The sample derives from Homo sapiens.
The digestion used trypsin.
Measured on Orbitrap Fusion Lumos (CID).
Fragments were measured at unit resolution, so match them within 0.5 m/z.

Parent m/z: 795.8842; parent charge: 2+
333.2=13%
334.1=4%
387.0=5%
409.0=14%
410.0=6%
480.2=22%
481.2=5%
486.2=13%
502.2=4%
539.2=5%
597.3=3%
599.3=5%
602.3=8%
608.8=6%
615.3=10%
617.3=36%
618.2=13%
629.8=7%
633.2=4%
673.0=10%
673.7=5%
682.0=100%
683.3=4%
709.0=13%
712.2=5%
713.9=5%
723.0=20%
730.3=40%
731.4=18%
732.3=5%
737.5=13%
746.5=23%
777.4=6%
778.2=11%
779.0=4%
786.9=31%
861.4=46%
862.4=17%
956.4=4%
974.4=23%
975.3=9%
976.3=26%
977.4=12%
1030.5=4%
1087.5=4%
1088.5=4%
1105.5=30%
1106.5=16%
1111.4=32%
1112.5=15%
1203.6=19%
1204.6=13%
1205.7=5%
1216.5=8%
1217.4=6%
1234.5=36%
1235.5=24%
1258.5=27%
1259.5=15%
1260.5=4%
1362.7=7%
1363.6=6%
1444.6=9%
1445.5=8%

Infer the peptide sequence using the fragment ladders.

With a charge of 2+, the precursor at m/z 795.8842 amounts to 1589.754 Da as a neutral molecule.

With water plus a proton (19.018) as the starting point, the y ladder from the C-terminus reads:
y2 333.2: +314.2 = a gap that could be K/Q + W
y3 480.2: +147.0 = F
y4 617.3: +137.1 = H
y5 730.3: +113.0 = L/I
y6 861.4: +131.1 = M
y7 976.3: +114.9 = D
y8 1105.5: +129.2 = E
y9 1234.5: +129.0 = E
y10 1362.7: +128.2 = K/Q
Subtracting the last y ion from MH+: 228.1 = a gap that could be D + L/I, or E + V, or M + P, or N + N

For the b series, read from the N-terminus and start from a proton (1.007):
b? 486.2: +485.2 = a stretch that the mass alone does not identify
b? 615.3: +129.1 = E
b? 974.4: +359.1 = a stretch that the mass alone does not identify
b? 1111.4: +137.0 = H
b? 1258.5: +147.1 = F
b? 1444.6: +186.1 = W
What remains between the final b ion and the whole peptide (MH+, less water)? 128.2 = K/Q

Result: [228.1](K/Q)EEDMLHFW(K/Q), incomplete where a mass is shown. Any L could be I.

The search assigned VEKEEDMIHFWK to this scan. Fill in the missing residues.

VE accounts for the 228.1 gap (calc. 228.111).
The whole peptide comes to 1589.755 Da, against 1589.754 measured.

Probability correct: 0.99
Fragment matches: {"333.2": "y2", "480.2": "y3", "481.2": "y3 M+1", "486.2": "b4", "597.3": "b5-H2O", "599.3": "y4-H2O", "608.8": "y9-H2O 2+", "615.3": "b5", "617.3": "y4", "618.2": "y4 M+1", "629.8": "b10 2+", "673.0": "y10-H2O 2+", "682.0": "y10 2+", "712.2": "b6-H2O", "723.0": "b11 2+", "730.3": "y5", "731.4": "y5 M+1", "737.5": "y11-H2O 2+", "746.5": "y11 2+", "786.9": "parent-H2O 2+", "861.4": "y6", "862.4": "y6 M+1", "956.4": "b8-H2O", "974.4": "b8", "975.3": "b8 M+1", "976.3": "y7", "977.4": "y7 M+1", "1087.5": "y8-H2O", "1105.5": "y8", "1106.5": "y8 M+1", "1111.4": "b9", "1112.5": "b9 M+1", "1216.5": "y9-H2O", "1234.5": "y9", "1235.5": "y9 M+1", "1258.5": "b10", "1259.5": "b10 M+1", "1362.7": "y10", "1363.6": "y10 M+1", "1444.6": "b11", "1445.5": "b11 M+1"}